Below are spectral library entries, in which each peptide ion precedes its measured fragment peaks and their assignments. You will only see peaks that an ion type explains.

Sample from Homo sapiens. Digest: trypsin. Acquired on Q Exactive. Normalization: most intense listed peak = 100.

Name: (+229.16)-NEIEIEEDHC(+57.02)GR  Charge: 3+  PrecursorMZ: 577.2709
110.070[34] immonium H
158.091[11] y1-NH3
175.119[29] y1
230.170[36] whole tag
232.140[11] y2
265.118[10] y4²⁺
298.096[8] internal HC(+57.02)
344.212[24] b1
392.170[24] y3
445.260[25] a2
473.255[100] b2
529.229[46] y4
558.344[11] a3
586.339[45] b3
644.255[13] y5
687.386[16] a4
715.380[63] b4
773.297[10] y6
902.340[12] y7
Certainty: almost certain, 99%

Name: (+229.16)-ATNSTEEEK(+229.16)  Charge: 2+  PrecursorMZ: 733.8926
230.169[100] whole tag
273.211[13] a1
301.206[16] b1
376.274[22] y1
402.254[8] b2
505.317[6] y2
516.297[7] b3
575.331[6] a4
603.329[4] b4
634.361[7] y3
704.371[5] b5
724.881[4] p-H2O²⁺
833.414[7] b6
864.449[5] y5
962.452[4] b7
1091.500[4] b8
1166.566[4] y8
Certainty: almost certain, 99%

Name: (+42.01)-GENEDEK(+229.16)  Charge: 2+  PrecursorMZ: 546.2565
229.082[14] b2
230.170[94] whole tag
376.275[100] y1
487.307[34] y2-H2O
505.317[45] y2
620.344[36] y3
731.375[8] y4-H2O
749.387[8] y4
Certainty: almost certain, 99%

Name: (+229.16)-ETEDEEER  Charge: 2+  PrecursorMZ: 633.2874
112.086[11] immonium R-NH3
158.092[24] y1-NH3
175.119[100] y1
230.170[59] whole tag
245.077[9] internal ED
287.134[10] y2-NH3
304.161[69] y2
331.217[18] a1
346.124[8] internal TED
359.212[33] b1
432.265[9] a2
433.203[18] y3
460.260[9] b2
561.308[11] a3
562.246[55] y4
589.303[18] b3
677.273[12] y5
686.316[11] b4-H2O
704.328[92] b4
805.378[14] a5
833.369[41] b5
907.364[16] y7
934.419[19] a6
962.410[20] b6
Certainty: almost certain, 99%

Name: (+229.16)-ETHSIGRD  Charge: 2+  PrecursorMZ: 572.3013
110.071[81] immonium H
230.170[100] whole tag
331.218[23] a1
342.679[28] b4²⁺
359.212[33] b1
460.259[35] b2
547.285[16] y5
569.323[19] a3
597.319[27] b3
684.347[37] b4
785.389[16] y7
Certainty: almost certain, 98%